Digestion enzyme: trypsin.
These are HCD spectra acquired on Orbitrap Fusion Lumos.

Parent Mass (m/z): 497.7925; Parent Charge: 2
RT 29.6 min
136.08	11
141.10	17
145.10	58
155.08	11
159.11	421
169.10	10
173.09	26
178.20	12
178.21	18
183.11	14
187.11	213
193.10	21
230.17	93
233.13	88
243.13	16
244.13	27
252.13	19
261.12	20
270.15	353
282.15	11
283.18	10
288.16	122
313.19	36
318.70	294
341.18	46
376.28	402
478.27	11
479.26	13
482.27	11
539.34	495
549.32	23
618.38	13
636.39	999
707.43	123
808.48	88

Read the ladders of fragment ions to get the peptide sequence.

The precursor has m/z 497.7925 and charge 2+, which gives a neutral mass of 993.570 Da.

y ions in order from the C-terminus, measured from water plus a proton (19.018):
y1 376.28: +357.26 = K(+229.16)
y2 539.34: +163.06 = Y
y3 636.39: +97.05 = P
y4 707.43: +71.04 = A
y5 808.48: +101.05 = T
Subtracting the last y ion from MH+: 186.10 = possibly W, or S + V (order not shown)

Start at 1.007 (a proton) and follow the b series from the N-terminus:
b2 187.11: +186.10 = possibly S + V (order not shown)
b3 288.16: +101.05 = T

Putting the steps together: <gap 186.10>TAPYK(+229.16). This is not a full sequence.

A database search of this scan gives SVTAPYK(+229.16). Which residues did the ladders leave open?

Gap 186.10 -> SV (186.100)
Calculated mass 993.570 Da; observed 993.570 Da.

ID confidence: 0.99
Labelled peaks:
- 636.39: y3
- 539.34: y2
- 159.11: a2
- 376.28: y1
- 270.15: b3-H2O
- 187.11: b2
- 707.43: y4
- 288.16: b3
- 230.17: tag ion
- 808.48: y5
- 233.13: int. PY-CO
- 145.10: int. TA-CO
- 341.18: b4-H2O
- 173.09: int. TA
- 261.12: int. PY
- 618.38: y3-H2O
- 155.08: int. TA-H2O
- 136.08: immonium Y
- 169.10: b2-H2O